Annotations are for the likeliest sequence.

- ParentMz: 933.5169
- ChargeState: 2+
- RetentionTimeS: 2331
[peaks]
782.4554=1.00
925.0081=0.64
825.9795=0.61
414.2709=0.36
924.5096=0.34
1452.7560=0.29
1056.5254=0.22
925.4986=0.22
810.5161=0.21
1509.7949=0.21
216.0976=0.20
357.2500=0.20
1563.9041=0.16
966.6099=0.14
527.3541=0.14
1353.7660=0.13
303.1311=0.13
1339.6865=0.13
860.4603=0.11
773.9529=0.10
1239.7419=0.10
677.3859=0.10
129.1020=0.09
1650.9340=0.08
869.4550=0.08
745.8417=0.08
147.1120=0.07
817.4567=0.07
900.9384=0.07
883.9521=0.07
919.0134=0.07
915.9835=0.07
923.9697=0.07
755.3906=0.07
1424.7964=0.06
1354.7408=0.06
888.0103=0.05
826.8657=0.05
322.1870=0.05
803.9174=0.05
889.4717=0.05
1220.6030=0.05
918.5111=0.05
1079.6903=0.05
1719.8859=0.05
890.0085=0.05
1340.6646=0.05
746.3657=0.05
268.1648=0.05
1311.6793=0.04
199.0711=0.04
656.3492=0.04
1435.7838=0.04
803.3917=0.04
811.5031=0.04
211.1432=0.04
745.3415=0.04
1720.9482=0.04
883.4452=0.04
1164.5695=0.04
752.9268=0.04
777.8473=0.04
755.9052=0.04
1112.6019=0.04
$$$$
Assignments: [(782.4554, "y14++"), (925.0081, "prec-NH3++"), (825.9795, "y15++"), (414.2709, "y4"), (924.5096, "prec-H2O++"), (1452.7560, "b13"), (1056.5254, "b9"), (810.5161, "y8"), (1509.7949, "b14"), (216.0976, "b2"), (357.2500, "y3"), (1563.9041, "y14"), (966.6099, "y9"), (527.3541, "y5"), (1353.7660, "y12"), (303.1311, "b3"), (1339.6865, "b12"), (860.4603, "b16++"), (773.9529, "y14-NH3++"), (1239.7419, "y11"), (677.3859, "y12++"), (129.1020, "y1-H2O"), (1650.9340, "y15"), (147.1120, "y1"), (817.4567, "y15-NH3++"), (755.3906, "b14++"), (803.9174, "b15++"), (1079.6903, "y10"), (890.0085, "y16++"), (268.1648, "int(LGP)"), (1311.6793, "a12"), (199.0711, "b2-NH3"), (211.1432, "int(PI)")]
Ranked matches:
1) SQSPINC[Carbamidomethyl]IRPSVLGPLK, 0.99
Modified residues: carbamidomethylation on C7 | Chemical formula: C81H140N24O24S | Theoretical neutral mass: 1865.0193 Da | Share of listed intensity explained: 78% | Observed mass: 1865.019 Da | Residues whose order the peaks leave open: P4-I5, P10-V12

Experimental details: Sample conditions: run type: standard. Fragmentation method: HCD. Material: synthetic peptides.